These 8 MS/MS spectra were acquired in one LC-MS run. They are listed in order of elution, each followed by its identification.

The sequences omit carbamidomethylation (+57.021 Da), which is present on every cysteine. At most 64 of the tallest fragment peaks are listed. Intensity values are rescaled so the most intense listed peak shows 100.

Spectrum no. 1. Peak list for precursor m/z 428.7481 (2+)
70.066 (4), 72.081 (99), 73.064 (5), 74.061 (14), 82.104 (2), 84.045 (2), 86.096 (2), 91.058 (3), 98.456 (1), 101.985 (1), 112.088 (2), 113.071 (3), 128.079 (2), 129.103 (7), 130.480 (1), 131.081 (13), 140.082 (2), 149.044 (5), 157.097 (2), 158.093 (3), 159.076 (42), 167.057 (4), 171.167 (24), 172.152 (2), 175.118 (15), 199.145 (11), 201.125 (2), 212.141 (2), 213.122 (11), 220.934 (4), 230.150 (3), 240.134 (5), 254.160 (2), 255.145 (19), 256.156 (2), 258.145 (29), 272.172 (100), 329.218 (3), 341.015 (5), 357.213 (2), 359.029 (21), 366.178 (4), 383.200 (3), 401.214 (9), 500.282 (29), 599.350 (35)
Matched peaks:
mz,ion
175.118,y1 +R
272.172,y2 +P
401.214,y3 +E
500.282,y4 +V
599.350,y5 +V
159.076,b2 +TG
258.145,b3 +V
357.213,b4 +V
158.093,y1-NH3
254.160,y2-H2O
255.145,y2-NH3
383.200,y3-H2O
240.134,b3-H2O
74.061,a1
131.081,a2
230.150,a3
329.218,a4
129.103,internal GV-CO
157.097,internal GV
199.145,internal VV
70.066,immonium P
72.081,immonium V
84.045,immonium E-H2O
112.088,immonium R-NH3
ID: TGVVVEPR (prob. 0.99)
Modified residues: none; Chemical formula: C37H65N11O12; Share of listed intensity explained: 81%; Cleavages seen: 6 of 7; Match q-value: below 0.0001; Taxon: Streptococcus pneumoniae; Observed mass: 855.482 Da

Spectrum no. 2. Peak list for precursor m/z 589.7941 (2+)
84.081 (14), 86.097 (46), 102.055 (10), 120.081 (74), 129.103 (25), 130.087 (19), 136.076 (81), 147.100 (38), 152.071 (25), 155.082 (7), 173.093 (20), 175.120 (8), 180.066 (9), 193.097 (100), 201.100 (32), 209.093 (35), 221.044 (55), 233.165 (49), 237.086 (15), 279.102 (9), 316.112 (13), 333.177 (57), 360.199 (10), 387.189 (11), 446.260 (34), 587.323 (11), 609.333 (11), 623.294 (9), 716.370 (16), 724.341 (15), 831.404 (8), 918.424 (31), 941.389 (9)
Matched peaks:
mz,ion
175.120,y1 +R
360.199,y3 +NA
587.323,y5 +NL
716.370,y6 +E
831.404,y7 +D
918.424,y8 +S
233.165,a2
86.097,immonium L/I
102.055,immonium E
120.081,immonium F
ID: FLSDENLNAR (prob. 0.99)
Modified residues: none; Chemical formula: C50H79N15O18; Share of listed intensity explained: 29%; Cleavages seen: 6 of 9; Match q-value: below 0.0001; Taxon: Streptococcus pneumoniae; Observed mass: 1177.574 Da

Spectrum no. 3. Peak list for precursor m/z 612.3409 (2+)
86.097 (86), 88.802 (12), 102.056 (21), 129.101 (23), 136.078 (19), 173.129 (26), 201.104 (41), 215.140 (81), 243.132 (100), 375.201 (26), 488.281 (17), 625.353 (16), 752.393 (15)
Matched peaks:
mz,ion
375.201,y3 +NNK
488.281,y4 +I
625.353,y5 +H
243.132,b2 +LE
129.101,y1-H2O
215.140,a2
86.097,immonium L/I
102.056,immonium E
ID: LEVGTVHINNK (prob. 0.90)
Modified residues: none; Chemical formula: C53H90N16O17; Share of listed intensity explained: 76%; Cleavages seen: 4 of 10; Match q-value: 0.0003; Taxon: Streptococcus pneumoniae; Observed mass: 1222.667 Da

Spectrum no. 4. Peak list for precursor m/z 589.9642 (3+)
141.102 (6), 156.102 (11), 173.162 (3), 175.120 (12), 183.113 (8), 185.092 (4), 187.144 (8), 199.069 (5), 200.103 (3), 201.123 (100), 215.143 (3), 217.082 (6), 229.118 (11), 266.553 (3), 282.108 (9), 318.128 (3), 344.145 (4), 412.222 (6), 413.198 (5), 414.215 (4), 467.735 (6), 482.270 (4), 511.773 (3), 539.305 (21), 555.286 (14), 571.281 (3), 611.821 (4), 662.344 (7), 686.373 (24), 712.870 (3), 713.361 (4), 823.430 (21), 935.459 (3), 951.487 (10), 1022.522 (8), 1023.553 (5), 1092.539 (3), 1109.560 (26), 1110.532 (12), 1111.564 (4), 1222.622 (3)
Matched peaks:
mz,ion
175.120,y1 +R
539.305,y5
686.373,y6 +F
823.430,y7 +H
412.222,y7 2+
951.487,y8 +Q
1022.522,y9 +A
511.773,y9 2+
1109.560,y10 +S
555.286,y10 2+
1222.622,y11 +I
611.821,y11 2+
662.344,y12 2+ +T
712.870,y13 2+ +T
229.118,b2 +DI
344.145,b3 +D
467.735,y8-NH3 2+
1092.539,y10-NH3
201.123,a2
199.069,internal DT-H2O
200.103,internal AQ
217.082,internal DT
318.128,internal DTT
ID: DIDTTISAQHFGHAVR (prob. 0.99)
Modified residues: none; Chemical formula: C76H118N24O25; Share of listed intensity explained: 76%; Cleavages seen: 11 of 15; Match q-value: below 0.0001; Taxon: Streptococcus pneumoniae; Observed mass: 1766.871 Da

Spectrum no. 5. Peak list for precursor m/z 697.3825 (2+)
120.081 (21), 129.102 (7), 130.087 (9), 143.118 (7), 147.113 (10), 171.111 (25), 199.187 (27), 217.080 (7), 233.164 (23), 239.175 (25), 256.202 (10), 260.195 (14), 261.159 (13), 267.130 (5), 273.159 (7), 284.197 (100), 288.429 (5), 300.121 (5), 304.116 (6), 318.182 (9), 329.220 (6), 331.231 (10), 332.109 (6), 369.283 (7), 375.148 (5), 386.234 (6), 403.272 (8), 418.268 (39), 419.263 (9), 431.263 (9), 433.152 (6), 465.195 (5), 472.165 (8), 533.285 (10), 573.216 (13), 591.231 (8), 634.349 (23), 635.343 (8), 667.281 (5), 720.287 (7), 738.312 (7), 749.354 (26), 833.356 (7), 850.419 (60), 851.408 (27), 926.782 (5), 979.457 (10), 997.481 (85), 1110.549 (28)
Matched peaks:
mz,ion
147.113,y1 +K
260.195,y2 +L
331.231,y3 +A
418.268,y4 +S
533.285,y5 +D
634.349,y6 +T
749.354,y7 +D
850.419,y8 +T
997.481,y9 +F
1110.549,y10 +I
171.111,b2 +LG
284.197,b3 +I
129.102,y1-H2O
130.087,y1-NH3
979.457,y9-H2O
143.118,a2
256.202,a3
217.080,internal TD
233.164,internal IF-CO
261.159,internal IF
332.109,internal DTD
375.148,internal TDSA
431.263,internal GIIF
433.152,internal TDTD
465.195,internal FTDT
120.081,immonium F
ID: LGIIFTDTDSALK (prob. 0.99)
Modified residues: none; Chemical formula: C63H104N14O21; Share of listed intensity explained: 72%; Cleavages seen: 11 of 12; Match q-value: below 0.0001; Taxon: Streptococcus pneumoniae; Observed mass: 1392.750 Da

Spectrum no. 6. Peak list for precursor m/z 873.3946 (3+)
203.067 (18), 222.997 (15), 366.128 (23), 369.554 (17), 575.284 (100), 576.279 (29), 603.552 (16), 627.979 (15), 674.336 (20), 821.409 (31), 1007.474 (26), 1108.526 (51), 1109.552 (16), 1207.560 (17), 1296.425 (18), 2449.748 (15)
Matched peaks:
mz,ion
575.284,y5
674.336,y6 +V
821.409,y7 +F
1007.474,y9 +GE
1108.526,y10 +T
203.067,b2 +SD
366.128,b3 +Y
ID: SDYANGSYFDKYVTGEFVPTSDR (prob. 0.90)
Modified residues: none; Chemical formula: C117H164N28O41; Share of listed intensity explained: 63%; Cleavages seen: 7 of 22; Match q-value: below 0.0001; Taxon: Streptococcus pneumoniae; Observed mass: 2617.162 Da

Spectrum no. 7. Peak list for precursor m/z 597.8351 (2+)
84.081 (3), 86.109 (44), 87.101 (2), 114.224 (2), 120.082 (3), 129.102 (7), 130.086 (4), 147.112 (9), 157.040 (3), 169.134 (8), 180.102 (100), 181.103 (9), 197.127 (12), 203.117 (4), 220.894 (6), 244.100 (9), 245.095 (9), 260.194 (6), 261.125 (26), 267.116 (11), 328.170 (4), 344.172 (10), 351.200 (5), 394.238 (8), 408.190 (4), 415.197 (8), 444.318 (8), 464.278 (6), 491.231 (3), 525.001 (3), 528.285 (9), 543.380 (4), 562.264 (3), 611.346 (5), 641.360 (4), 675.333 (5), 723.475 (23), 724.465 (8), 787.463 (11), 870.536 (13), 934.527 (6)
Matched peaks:
mz,ion
147.112,y1 +K
260.194,y2 +L
444.318,y4 +AL
543.380,y5 +V
787.463,y7 +PM(+15.99)
394.238,y7 2+
934.527,y8 +F
261.125,b2 +IM(+15.99)
408.190,b3 +F
129.102,y1-H2O
130.086,y1-NH3
870.536,y8-CH4SO
197.127,b2-CH4SO
415.197,internal PM(+15.99)VA
491.231,internal FPM(+15.99)V
641.360,internal PM(+15.99)VALL
84.081,immonium K-NH3
120.082,immonium F
ID: IM(+15.99)FPM(+15.99)VALLK (prob. 0.99)
Modified residues: oxidation on M2 and oxidation on M5; Chemical formula: C56H95N11O13S2; Share of listed intensity explained: 33%; Cleavages seen: 6 of 9; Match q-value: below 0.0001; Taxon: Streptococcus pneumoniae; Observed mass: 1193.656 Da

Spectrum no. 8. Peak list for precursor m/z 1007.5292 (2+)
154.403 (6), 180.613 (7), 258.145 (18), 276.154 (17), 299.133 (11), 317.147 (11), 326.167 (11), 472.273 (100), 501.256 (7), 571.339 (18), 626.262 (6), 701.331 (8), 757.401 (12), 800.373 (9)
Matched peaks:
mz,ion
276.154,y2 +EK
472.273,y4 +PV
571.339,y5 +V
757.401,y13 2+
317.147,b3 +TTN
501.256,b5 +LA
258.145,y2-H2O
299.133,b3-H2O
326.167,internal PVE
ID: TTNLALEASDQLWVPVEK (prob. 0.90)
Modified residues: none; Chemical formula: C90H144N22O30; Share of listed intensity explained: 85%; Cleavages seen: 5 of 17; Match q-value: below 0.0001; Taxon: Streptococcus pneumoniae; Observed mass: 2013.044 Da

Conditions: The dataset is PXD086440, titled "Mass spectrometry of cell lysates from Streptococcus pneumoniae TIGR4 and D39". The study covers Streptococcus pneumoniae TIGR4 and Streptococcus pneumoniae D39. Sample conditions: strain: D39; genotype: wild type; material: cell lysate; extract: size-exclusion fractions 4-5, >10 kDa, SDS-PAGE band. The proteins had been digested by trypsin. The experiment used Q Exactive HF as its mass spectrometer.